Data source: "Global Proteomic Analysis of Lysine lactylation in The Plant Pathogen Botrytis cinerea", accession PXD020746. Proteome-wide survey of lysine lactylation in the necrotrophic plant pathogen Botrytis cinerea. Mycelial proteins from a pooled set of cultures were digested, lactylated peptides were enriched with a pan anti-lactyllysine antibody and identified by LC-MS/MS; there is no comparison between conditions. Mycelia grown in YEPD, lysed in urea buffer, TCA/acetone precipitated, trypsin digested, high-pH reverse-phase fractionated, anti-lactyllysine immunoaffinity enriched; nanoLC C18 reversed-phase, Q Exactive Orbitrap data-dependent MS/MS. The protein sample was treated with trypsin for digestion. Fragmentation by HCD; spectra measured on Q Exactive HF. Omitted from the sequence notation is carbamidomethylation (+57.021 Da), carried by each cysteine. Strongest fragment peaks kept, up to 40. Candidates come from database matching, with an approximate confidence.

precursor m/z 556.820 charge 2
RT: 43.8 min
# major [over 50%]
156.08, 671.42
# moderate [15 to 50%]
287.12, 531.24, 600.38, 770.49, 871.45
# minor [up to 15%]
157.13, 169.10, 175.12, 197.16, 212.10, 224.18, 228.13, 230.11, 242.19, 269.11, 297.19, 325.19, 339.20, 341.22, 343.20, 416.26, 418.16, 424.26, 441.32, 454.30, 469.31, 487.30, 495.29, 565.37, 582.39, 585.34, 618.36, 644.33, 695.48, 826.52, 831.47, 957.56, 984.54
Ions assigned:
* 156.08 = y1 +H
* 287.12 = y2 +M
* 418.16 = y3 +M
* 531.24 = y4 +L
* 644.33 = y5 +I
* 871.45 = y7 +NL
* 984.54 = y8 +L
* 242.19 = b2 +KL
* 469.31 = b4 +NL
* 582.39 = b5 +I
* 695.48 = b6 +L
* 826.52 = b7 +M
* 957.56 = b8 +M
* 269.11 = y2-H2O
* 224.18 = b2-H2O
* 339.20 = b3-NH3
* 565.37 = b5-NH3
* 441.32 = a4
* 228.13 = internal LN
* 341.22 = internal LNL
* 454.30 = internal LNLI
Suggested sequence: KLNLILMMH (almost certain, 99%)
Mods: none
Calculated mass: 1111.6246 Da
Matched intensity: 59%
Bonds covered: 7 of 8
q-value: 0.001
Observed mass: 1111.625 Da
Termini: one end was not made by the enzyme
Stretches of unproven order: N3-L4